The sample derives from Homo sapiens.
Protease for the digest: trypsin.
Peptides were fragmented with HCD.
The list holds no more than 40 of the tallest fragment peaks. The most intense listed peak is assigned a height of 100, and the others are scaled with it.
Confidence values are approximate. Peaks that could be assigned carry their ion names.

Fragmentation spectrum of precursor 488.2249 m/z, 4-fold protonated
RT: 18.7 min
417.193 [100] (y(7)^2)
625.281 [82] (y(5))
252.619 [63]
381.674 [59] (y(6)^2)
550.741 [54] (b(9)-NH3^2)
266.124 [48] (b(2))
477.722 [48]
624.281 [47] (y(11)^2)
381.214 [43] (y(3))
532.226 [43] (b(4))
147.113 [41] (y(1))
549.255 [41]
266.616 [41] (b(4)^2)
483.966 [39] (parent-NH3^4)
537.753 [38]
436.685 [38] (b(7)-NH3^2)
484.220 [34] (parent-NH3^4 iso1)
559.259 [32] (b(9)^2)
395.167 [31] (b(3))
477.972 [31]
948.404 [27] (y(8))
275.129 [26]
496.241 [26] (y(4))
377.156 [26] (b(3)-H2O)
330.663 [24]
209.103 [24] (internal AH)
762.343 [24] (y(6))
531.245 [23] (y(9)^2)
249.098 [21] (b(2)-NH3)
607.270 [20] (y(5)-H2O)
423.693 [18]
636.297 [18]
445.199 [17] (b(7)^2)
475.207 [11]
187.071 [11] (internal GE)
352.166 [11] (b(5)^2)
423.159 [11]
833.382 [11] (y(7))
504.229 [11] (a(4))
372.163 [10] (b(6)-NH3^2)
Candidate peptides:
1) HQEHK[Carbamyl]GEIDAHEDSFK [0.98]
PTMs: carbamylation on K5
Molecular formula: C82H120N26O30
Error: +2.1 ppm
Backbone bonds with an ion: 12 of 15
Organism: Homo sapiens
Observed mass: 1948.870 Da